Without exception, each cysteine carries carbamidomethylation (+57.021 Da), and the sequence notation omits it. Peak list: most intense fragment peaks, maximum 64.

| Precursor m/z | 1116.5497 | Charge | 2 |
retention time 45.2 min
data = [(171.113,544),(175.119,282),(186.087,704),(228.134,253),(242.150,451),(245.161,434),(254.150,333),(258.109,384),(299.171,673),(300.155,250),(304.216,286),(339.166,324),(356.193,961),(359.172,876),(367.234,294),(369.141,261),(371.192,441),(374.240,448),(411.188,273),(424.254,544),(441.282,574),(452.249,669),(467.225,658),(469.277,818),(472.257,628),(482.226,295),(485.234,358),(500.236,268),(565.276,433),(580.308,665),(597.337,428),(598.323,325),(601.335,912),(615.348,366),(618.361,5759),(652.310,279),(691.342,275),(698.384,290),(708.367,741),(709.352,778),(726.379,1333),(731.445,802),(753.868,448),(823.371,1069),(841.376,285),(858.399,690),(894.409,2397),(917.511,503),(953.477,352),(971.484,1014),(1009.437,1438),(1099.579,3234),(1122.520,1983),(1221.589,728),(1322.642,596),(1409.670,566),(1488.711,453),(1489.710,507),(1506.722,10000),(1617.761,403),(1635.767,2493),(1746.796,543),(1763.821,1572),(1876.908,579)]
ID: GLGQLQEPSTVLDAGNSGTTMR
Conf.: very high
Other contenders: -
PTMs: none; Chemical formula: C91H154N28O35S; Calculated mass: 2231.0852 Da; Precursor error: -0.2 ppm; Bonds covered: 16 of 21; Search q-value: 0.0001; Protein: 3-phosphoshikimate 1-carboxyvinyltransferase (aroA, Q59975); Position in protein: 92-113; Species: Synechocystis sp.; Neutral mass: 2231.085 Da; Order not fixed by the main ion series: G1-L2, G15-N16, G18-M21
Fragment annotation: 1506.722 y15, 1635.767 y16, 894.409 y9, 1122.520 y11, 1763.821 y17, 1009.437 y10, 726.379 b7, 823.371 y8, 356.193 b4, 469.277 b5, 709.352 b7-NH3, 708.367 b7-H2O, 1221.589 y12, 186.087 int(GQ), 299.171 int(LGQ), 452.249 b5-NH3, 580.308 b6-NH3, 1322.642 y13, 1876.908 y18, 441.282 a5, 1409.670 y14, 171.113 b2, 1746.796 y17-NH3, 1489.710 y15-H2O M+1, 1488.711 y15-H2O, 242.150 int(QL), 753.868 y15++, 371.192 int(LQE), 565.276 y5, 597.337 b6, 1617.761 y16-H2O, 258.109 int(QE), 339.166 b4-NH3, 698.384 a7, 175.119 y1, 652.310 y6, 228.134 b3, 300.155 int(LDA)

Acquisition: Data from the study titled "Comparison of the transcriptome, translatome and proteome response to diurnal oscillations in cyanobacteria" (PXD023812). The sample was prepared from Synechocystis sp. PCC 6803 substr. GT-I. The sample: strain: PCC 6803 substrain GT-I; material: cells; medium: BG-11; setting: turbidostat photobioreactor, artificial day-night light regime, 7% CO2. Protease: trypsin. The instrument in this experiment was Q Exactive HF; ions were fragmented by HCD.